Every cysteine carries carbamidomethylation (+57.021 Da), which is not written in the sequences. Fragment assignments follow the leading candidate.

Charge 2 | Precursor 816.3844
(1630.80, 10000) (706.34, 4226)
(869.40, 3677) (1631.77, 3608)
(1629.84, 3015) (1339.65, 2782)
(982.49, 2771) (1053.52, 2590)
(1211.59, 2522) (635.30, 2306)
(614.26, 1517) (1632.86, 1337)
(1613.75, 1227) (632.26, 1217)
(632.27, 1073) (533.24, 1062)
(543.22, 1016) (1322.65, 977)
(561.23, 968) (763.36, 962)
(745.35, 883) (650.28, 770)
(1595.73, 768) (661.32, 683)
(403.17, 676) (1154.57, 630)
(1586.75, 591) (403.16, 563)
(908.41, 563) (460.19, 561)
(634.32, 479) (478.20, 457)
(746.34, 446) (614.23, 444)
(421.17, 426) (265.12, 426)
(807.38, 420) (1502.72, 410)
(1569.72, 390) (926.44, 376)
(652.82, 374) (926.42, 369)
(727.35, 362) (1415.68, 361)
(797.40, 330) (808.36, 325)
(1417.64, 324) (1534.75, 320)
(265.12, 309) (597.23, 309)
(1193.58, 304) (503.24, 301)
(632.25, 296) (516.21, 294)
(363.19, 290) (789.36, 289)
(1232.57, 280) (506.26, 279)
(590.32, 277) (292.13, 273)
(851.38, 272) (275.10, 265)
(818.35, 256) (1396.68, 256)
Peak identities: y3 +TDK (363.19); y6 +TGN (635.30); y7 +A (706.34); y8 +Y (869.40); y9 +L (982.49); y10 +A (1053.52); y11 +T (1154.57); y12 +G (1211.59); y13 +Q (1339.65); y14 +Y (1502.72); b3 +EYQ (421.17); b4 +G (478.20); b6 +TA (650.28); b7 +L (763.36); b8 +Y (926.42); y8-H2O (851.38); y12-H2O (1193.58); y13-H2O++ (661.32); b2-H2O (275.10); b3-H2O (403.16); b4-H2O (460.19); b5-H2O (561.23); b6-H2O (632.26); b7-H2O (745.35); b7-NH3 (746.34); b8-H2O (908.41); a2 (265.12); prec-H2O++ (807.38); prec (1631.77); int. YQ (292.13)
Candidate peptides:
1) EYQGTALYATGNTDK (confidence 99%)
Modified residues: none | Molecular formula: C70H106N18O27 | Matched intensity: 55% | Bond coverage: 10 of 14 | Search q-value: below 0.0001 | Protein: Uncharacterized protein (D1632_11715, A0A3M7L8K2) | Species: Chryseobacterium nematophagum | Measured neutral mass: 1630.754 Da

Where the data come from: The material is from Chryseobacterium nematophagum. Recorded for this sample: material: culture supernatant (secreted proteins); time: overnight culture; extract: TCA precipitation. Digested with trypsin. MS used: timsTOF HT.